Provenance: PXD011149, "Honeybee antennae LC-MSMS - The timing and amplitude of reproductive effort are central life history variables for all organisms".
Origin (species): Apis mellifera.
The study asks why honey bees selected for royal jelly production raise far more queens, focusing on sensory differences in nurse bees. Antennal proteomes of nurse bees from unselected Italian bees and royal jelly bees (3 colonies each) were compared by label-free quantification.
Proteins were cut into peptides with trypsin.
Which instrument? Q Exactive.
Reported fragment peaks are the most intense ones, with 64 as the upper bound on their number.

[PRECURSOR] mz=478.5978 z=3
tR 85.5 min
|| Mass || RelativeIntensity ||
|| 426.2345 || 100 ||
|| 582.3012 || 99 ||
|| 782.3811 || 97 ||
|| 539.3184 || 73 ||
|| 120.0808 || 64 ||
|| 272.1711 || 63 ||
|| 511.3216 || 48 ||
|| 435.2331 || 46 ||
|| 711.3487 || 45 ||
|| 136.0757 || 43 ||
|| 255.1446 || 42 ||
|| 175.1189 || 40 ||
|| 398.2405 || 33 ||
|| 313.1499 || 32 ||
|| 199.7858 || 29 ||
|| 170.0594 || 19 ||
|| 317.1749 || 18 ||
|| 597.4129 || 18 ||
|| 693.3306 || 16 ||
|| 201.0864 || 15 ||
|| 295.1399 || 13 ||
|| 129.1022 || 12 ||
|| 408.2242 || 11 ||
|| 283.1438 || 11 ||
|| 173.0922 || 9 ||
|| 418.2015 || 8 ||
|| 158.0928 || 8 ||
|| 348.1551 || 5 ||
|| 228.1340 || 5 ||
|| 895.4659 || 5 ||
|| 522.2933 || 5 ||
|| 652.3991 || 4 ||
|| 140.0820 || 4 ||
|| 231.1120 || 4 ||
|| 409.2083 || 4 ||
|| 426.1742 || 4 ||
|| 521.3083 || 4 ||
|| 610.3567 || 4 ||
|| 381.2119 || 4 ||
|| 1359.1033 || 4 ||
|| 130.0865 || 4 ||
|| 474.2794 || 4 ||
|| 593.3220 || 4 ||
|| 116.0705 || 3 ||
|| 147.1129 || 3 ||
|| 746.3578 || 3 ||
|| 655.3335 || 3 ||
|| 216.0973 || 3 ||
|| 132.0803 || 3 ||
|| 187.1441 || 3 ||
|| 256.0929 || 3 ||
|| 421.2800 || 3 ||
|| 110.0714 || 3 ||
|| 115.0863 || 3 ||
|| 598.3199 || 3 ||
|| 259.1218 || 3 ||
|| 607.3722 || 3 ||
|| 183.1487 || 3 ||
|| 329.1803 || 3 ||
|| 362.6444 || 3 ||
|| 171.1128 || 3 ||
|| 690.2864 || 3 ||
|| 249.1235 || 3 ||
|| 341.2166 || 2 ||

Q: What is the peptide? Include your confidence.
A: IPTNILAEFYPR [firm]

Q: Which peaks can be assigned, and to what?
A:
m/z 120.0808: imm. F
m/z 136.0757: imm. Y
m/z 158.0928: y1-NH3
m/z 173.0922: internal AE-CO
m/z 175.1189: y1
m/z 183.1487: a2
m/z 201.0864: internal AE
m/z 216.0973: internal TN
m/z 228.1340: internal NI
m/z 255.1446: y2-NH3
m/z 272.1711: y2
m/z 283.1438: y4-NH3++
m/z 295.1399: internal PTN-H2O
m/z 313.1499: internal PTN
m/z 329.1803: internal TNI
m/z 341.2166: internal NIL
m/z 348.1551: internal AEF
m/z 398.2405: a4
m/z 408.2242: b4-H2O
m/z 409.2083: b4-NH3
m/z 426.2345: b4
m/z 435.2331: y3
m/z 511.3216: a5
m/z 521.3083: b5-H2O
m/z 522.2933: b5-NH3
m/z 539.3184: b5
m/z 582.3012: y4
m/z 610.3567: internal PTNILA
m/z 652.3991: b6
m/z 693.3306: y5-H2O
m/z 711.3487: y5
m/z 782.3811: y6
m/z 895.4659: y7

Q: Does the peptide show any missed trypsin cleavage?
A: No missed sites.

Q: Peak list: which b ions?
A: b4, b5 and b6.